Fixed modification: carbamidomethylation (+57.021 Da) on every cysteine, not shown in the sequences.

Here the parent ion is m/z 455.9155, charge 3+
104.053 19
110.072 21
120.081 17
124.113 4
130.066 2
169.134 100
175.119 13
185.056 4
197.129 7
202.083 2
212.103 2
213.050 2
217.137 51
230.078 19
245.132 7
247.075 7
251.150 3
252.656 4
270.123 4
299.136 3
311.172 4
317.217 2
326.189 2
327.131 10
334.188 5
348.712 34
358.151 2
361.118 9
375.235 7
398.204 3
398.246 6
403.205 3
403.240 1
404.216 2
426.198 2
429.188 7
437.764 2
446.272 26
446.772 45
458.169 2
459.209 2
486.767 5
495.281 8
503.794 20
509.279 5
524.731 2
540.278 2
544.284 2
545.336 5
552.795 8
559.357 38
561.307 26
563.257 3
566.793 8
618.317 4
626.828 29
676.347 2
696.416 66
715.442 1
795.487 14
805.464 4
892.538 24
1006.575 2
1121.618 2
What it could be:
* LMDNPVHLASLR, 99%
Modified residues: none; Molecular formula: C59H100N18O17S; Monoisotopic mass: 1364.7235 Da; Precursor mass error: +0.9 ppm; Matched intensity: 86%; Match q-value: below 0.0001; From protein: Uridine phosphorylase (GPY51_17930, A0A6L9JMS2); Location: 35-46; Taxon: Photorhabdus laumondii; Order taken from the database: S10-L11
Peak labels: 175.119 is y1, 375.235 is y3, 446.272 is y4, 559.357 is y5, 696.416 is y6, 348.712 is y6^2, 795.487 is y7, 398.246 is y7^2, 892.538 is y8, 446.772 is y8^2, 1006.575 is y9, 503.794 is y9^2, 561.307 is y10^2, 626.828 is y11^2, 245.132 is b2, 437.764 is y8-18^2, 495.281 is y9-17^2, 552.795 is y10-17^2, 618.317 is y11-17^2, 217.137 is a2, 169.134 is int. PV-28, 197.129 is int. PV, 202.083 is int. DN-28, 212.103 is int. NP, 230.078 is int. DN, 247.075 is int. MD, 251.150 is int. HL, 311.172 is int. NPV, 327.131 is int. DNP, 334.188 is int. PVH, 361.118 is int. MDN, 426.198 is int. DNPV, 458.169 is int. MDNP, 104.053 is M immonium, 110.072 is H immonium

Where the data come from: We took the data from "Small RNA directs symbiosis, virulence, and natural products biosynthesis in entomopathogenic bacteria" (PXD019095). The sample was taken from Photorhabdus laumondii. Peptides were generated by digestion with trypsin. Mass spectrometer: Q Exactive.